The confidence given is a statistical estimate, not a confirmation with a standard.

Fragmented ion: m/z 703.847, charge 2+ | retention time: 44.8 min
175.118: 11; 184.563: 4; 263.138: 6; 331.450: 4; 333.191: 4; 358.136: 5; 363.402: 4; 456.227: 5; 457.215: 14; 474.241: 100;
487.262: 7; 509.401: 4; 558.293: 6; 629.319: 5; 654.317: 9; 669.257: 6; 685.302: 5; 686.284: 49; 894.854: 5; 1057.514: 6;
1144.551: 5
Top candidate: VYSPTTEAAPGTGR [99%]
Molecular formula: C60H95N17O22
Monoisotopic mass: 1405.6838 Da
Source protein: CKLF-like MARVEL transmembrane domain-containing protein 6 (Cmtm6, Q9CZ69)
Cleavage: one end was not made by the enzyme
Residues the ladder does not order: P4-A8, P10-G11, T12-G13
Interpreted peaks:
m/z 175.118: y1
m/z 333.191: y3
m/z 487.262: y5
m/z 558.293: y6
m/z 1057.514: y11
m/z 1144.551: y12
m/z 654.317: y13^2+
m/z 263.138: b2

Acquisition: Sample species: Mus musculus. Peptides were produced with trypsin as the protease. The instrument was Orbitrap Exploris 480, and the fragmentation method was HCD.